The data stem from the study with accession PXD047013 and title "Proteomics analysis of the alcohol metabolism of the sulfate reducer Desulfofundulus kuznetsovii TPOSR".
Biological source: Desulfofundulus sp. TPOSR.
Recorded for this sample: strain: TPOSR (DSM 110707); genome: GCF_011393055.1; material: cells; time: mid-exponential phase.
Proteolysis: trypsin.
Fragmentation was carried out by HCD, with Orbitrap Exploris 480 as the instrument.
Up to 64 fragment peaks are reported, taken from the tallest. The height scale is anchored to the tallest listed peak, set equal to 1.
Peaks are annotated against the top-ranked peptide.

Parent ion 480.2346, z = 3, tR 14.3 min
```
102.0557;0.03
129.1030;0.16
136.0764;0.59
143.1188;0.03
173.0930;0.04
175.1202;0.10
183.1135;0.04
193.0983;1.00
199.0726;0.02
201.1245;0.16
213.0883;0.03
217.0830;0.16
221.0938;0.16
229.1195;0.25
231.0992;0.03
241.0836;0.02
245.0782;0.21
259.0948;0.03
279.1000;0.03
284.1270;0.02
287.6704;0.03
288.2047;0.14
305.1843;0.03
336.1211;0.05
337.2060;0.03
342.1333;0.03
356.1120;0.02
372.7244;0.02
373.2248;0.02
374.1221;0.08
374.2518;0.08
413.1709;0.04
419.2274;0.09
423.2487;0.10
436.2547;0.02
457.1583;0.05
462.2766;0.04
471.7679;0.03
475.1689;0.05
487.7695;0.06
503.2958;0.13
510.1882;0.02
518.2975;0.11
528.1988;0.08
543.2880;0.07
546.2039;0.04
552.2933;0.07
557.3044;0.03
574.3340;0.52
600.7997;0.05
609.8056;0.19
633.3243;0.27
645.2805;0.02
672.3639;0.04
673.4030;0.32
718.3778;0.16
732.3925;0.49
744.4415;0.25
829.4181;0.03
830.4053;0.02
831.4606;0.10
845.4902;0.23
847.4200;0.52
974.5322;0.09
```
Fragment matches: 102.0557 (imm E) | 136.0764 (imm Y) | 173.0930 (int. TA) | 175.1202 (y1) | 193.0983 (a2) | 213.0883 (int. ET-H2O) | 217.0830 (int. DE-CO) | 221.0938 (b2) | 231.0992 (int. ET) | 241.0836 (int. EE-H2O) | 245.0782 (int. DE) | 259.0948 (int. EE) | 279.1000 (int. YD) | 287.6704 (y5(2+)) | 336.1211 (b3) | 337.2060 (y6(2+)) | 356.1120 (int. DEE-H2O) | 372.7244 (y7(2+)) | 374.1221 (int. DEE) | 374.2518 (y3) | 423.2487 (y8(2+)) | 475.1689 (int. DEET) | 487.7695 (y9(2+)) | 503.2958 (y4) | 543.2880 (y10-H2O(2+)) | 552.2933 (y10(2+)) | 557.3044 (y5-NH3) | 574.3340 (y5) | 600.7997 (y11-H2O(2+)) | 609.8056 (y11(2+)) | 673.4030 (y6) | 744.4415 (y7) | 845.4902 (y8) | 974.5322 (y9)
Peptide candidates:
1. GYDEETAVAEAKR - 0.99
Formula: C60H95N17O24
Theoretical neutral mass: 1437.6736 Da
Error: +5.8 ppm
Intensity explained: 61%
Bonds covered: 10 of 12
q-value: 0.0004
Source protein: Glutamate synthase (NADPH/NADH) small chain (SAMN02745219_02206, A0A1M6I5E3)
Peptide ends: one end was not made by the enzyme
Residues whose order the peaks leave open: G1-Y2, A11-K12